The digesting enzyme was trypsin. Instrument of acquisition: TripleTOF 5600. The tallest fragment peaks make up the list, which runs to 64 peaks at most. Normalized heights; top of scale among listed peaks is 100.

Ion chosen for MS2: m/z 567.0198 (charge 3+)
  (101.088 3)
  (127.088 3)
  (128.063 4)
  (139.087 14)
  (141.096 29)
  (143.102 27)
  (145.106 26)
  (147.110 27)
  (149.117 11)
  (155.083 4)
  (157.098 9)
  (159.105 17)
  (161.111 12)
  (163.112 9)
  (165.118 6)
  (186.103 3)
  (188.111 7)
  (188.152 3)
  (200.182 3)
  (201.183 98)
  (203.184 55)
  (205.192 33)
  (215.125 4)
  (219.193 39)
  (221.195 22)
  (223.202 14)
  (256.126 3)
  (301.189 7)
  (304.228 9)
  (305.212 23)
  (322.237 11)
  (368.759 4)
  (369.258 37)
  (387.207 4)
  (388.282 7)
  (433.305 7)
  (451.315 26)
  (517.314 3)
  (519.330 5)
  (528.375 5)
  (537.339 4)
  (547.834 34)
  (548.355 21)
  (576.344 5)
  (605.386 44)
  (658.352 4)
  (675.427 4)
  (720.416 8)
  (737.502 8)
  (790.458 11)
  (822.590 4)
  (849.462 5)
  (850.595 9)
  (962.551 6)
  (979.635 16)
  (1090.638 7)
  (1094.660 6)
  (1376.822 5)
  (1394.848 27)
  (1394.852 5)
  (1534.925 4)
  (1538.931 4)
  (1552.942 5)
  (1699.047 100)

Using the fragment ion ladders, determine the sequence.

With a charge of 3+, the precursor at m/z 567.0198 amounts to 1698.038 Da as a neutral molecule.

The y series goes from the C-terminus, and its starting value is water plus a proton (19.018):
y1 451.315: +432.297 = K(+304.21)
y3 605.386: +154.071 = a gap that could be G + P
y4 720.416: +115.030 = D
y5 849.462: +129.046 = E
y6 962.551: +113.089 = L/I
Remaining mass between the last y ion and MH+: 736.49 = K(+304.21) with the terminal +304.21

b ladder, read from the N-terminal end, beginning with a proton (1.007):
b1 737.502: +736.495 = K(+304.21) with the terminal +304.21
b2 850.595: +113.093 = L/I
b3 979.635: +129.040 = E
b4 1094.660: +115.025 = D
MH+ - H2O - last b ion: 586.37 = residues left unassigned

Combined: [+304.2054]-K[+304.2054]LED[154.071]K[+304.2054]. These steps give only the mass of each gap. I and L are not distinguished.

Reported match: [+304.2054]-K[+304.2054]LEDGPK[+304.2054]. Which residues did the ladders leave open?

Gap 154.071 -> GP (154.074)
Its calculated mass is 1698.044 Da, and the precursor gives 1698.038.

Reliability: 0.99
Fragment annotation:
  305.212 whole tag
  369.258 b1++
  433.305 y1-H2O
  451.315 y1
  547.834 b4++
  576.344 b5++
  605.386 y3
  720.416 y4
  737.502 b1
  822.590 a2
  849.462 y5
  850.595 b2
  962.551 y6
  979.635 b3
  1094.660 b4
  1699.047 p